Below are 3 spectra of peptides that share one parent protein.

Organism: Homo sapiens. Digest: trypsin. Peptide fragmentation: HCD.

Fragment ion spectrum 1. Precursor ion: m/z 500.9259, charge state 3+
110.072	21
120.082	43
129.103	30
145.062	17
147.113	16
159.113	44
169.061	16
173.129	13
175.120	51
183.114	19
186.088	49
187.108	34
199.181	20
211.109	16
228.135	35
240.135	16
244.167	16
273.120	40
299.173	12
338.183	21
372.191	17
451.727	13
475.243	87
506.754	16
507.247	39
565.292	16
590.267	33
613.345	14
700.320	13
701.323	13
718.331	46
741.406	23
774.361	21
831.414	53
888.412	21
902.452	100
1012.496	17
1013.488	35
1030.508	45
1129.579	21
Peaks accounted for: 175.120: y1; 338.183: y2; 475.243: y3; 590.267: y4; 718.331: y5; 831.414: y6; 902.452: y7; 451.727: y7^2+; 1030.508: y8; 1129.579: y9; 565.292: y9^2+; 187.108: b2; 372.191: b4; 1013.488: y8-NH3; 507.247: y8-NH3^2+; 159.113: a2; 145.062: int. SG; 186.088: int. GQ; 228.135: int. QV; 273.120: int. SGQ; 299.173: int. VQA; 110.072: H immonium
Interpretation: VSGQVQALQN(deam)HYR - highly likely, 95%

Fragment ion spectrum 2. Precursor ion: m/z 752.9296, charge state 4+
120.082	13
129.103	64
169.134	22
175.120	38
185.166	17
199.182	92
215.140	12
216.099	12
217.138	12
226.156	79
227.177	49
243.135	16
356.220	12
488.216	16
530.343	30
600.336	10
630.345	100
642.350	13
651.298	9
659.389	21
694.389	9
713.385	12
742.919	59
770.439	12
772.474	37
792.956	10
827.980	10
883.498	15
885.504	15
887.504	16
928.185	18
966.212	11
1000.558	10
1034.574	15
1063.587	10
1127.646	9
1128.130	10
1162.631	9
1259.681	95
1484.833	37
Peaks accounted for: 175.120: y1; 530.343: y4; 659.389: y5; 772.474: y6; 887.504: y7; 1034.574: y8; 1162.631: y10; 1259.681: y11; 630.345: y11^2+; 694.389: y12^2+; 1484.833: y13; 742.919: y13^2+; 827.980: y15^2+; 1063.587: y19^2+; 1127.646: y20^2+; 928.185: y25^3+; 227.177: b2; 356.220: b3; 642.350: b6; 883.498: y16-NH3^2+; 199.182: a2; 215.140: int. TL; 216.099: int. SQ; 226.156: int. PK; 243.135: int. LE; 488.216: int. PGAFD; 120.082: F immonium
Interpretation: ILEASQLKETLQAVPKPGAFDLEQVKR - almost certain, 99%

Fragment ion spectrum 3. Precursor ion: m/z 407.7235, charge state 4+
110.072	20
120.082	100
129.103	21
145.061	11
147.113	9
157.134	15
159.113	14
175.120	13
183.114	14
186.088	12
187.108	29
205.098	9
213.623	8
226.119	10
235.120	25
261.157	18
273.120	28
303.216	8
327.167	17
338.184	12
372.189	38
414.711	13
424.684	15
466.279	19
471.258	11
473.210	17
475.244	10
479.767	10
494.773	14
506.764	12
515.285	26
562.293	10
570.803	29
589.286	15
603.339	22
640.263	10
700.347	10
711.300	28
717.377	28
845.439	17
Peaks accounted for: 147.113: y1; 303.216: y2; 466.279: y3; 603.339: y4; 717.377: y5; 845.439: y6; 479.767: y7^2+; 515.285: y8^2+; 187.108: b2; 372.189: b4; 471.258: b5; 129.103: y1-H2O; 414.711: y6-NH3^2+; 570.803: y9-NH3^2+; 226.119: b3-H2O; 159.113: a2; 145.061: int. SG; 186.088: int. GQ; 273.120: int. SGQ; 110.072: H immonium
Interpretation: VSGQVQALQNHYRK - almost certain, 99%

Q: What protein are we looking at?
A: DNA-directed RNA polymerase, mitochondrial (POLRMT, O00411).

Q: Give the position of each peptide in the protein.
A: VSGQVQALQNHYR (519-531), VSGQVQALQNHYRK (519-532), ILEASQLKETLQAVPKPGAFDLEQVKR (1198-1224).

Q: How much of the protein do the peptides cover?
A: The peptides cover 41 of the 1230 residues, i.e. 3%.